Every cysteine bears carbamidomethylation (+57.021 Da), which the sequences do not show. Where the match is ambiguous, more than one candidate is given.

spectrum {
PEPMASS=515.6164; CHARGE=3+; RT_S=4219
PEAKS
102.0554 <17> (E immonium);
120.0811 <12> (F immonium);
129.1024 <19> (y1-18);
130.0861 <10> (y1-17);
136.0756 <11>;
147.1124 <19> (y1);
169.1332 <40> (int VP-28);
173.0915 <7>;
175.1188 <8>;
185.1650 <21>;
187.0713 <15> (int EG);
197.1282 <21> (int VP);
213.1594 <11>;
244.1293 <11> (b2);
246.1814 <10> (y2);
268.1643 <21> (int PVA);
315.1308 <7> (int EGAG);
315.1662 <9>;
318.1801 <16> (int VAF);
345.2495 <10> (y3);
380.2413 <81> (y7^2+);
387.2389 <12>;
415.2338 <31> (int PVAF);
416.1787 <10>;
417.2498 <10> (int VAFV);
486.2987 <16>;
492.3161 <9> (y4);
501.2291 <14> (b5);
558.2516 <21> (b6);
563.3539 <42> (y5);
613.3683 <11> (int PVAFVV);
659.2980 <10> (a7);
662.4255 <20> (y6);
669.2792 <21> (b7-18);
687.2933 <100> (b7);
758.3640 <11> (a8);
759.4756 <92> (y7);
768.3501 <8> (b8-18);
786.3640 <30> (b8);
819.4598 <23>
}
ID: KDEGAGEVPVAFVVK
Probability correct: 99%
Close rivals: nothing close
PTMs: none; Precursor error: +1.8 ppm; Intensity explained: 85%; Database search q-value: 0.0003; Protein's organism: Marchantia polymorpha; Order not shown by the fragments: K1-D2, E3-A5

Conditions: This sample is of Marchantia polymorpha origin. Conditions of this sample: run type: fraction series; material: thallus with rhizoids; pooled conditions: Tak-1, Tak-2, Mpfer-1, Mpmri-1; extract: strong cation exchange fractionation; fraction: SCX fraction 5. The digestion used trypsin. Acquisition details: instrument Q Exactive Plus, fragmentation HCD.